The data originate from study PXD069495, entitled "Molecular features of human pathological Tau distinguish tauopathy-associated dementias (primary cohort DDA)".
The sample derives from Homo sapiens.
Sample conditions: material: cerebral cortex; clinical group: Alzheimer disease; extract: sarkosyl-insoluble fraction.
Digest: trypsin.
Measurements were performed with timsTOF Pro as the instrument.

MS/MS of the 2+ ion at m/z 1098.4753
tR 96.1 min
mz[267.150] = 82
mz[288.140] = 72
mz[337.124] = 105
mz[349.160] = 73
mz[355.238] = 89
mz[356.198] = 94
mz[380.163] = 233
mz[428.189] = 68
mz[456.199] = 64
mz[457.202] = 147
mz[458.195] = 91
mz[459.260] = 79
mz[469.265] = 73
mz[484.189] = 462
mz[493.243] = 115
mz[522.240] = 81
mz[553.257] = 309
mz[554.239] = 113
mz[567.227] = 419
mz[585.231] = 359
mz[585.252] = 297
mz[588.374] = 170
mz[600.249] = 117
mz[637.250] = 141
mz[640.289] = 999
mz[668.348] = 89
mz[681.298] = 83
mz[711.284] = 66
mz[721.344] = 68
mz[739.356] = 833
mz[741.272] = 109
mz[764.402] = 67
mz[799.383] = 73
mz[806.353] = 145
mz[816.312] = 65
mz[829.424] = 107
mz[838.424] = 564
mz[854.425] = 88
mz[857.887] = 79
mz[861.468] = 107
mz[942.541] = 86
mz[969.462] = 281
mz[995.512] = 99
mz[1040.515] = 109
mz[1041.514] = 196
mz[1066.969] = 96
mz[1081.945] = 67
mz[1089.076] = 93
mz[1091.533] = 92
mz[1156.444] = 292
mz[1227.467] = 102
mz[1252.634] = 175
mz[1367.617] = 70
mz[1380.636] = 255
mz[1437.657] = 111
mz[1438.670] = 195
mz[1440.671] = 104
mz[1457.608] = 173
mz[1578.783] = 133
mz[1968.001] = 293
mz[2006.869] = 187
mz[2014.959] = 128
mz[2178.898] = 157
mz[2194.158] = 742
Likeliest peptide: (+42.01)-M(+15.99)FFTC(+71.04)GPNEAMVVSGFC(+71.04)R, very high
PTMs: acetylation on the N-terminus, oxidation on M1, propionamide on C5 and propionamide on C17
Calculated mass: 2194.9308 Da
Mass error: +2.4 ppm
Matched intensity: 54%
Organism: Homo sapiens
Peak annotations: 640.289 = y_5, 739.356 = y_6, 838.424 = y_7, 484.189 = b_3, 567.227 = b_4-H2O, 585.231 = b_4, 553.257 = y_4, 1156.444 = b_9, 969.462 = y_8, 1380.636 = y_12, 1438.670 = y_13 iso1, 2006.869 = y_17, 1457.608 = b_12, 806.353 = y_14 2+, 1437.657 = y_13, 741.272 = b_5-H2O, 1040.515 = y_9, 337.124 = b_2, 1227.467 = b_10, 349.160 = y_2, 721.344 = y_6-H2O, 816.312 = b_6, 456.199 = a_3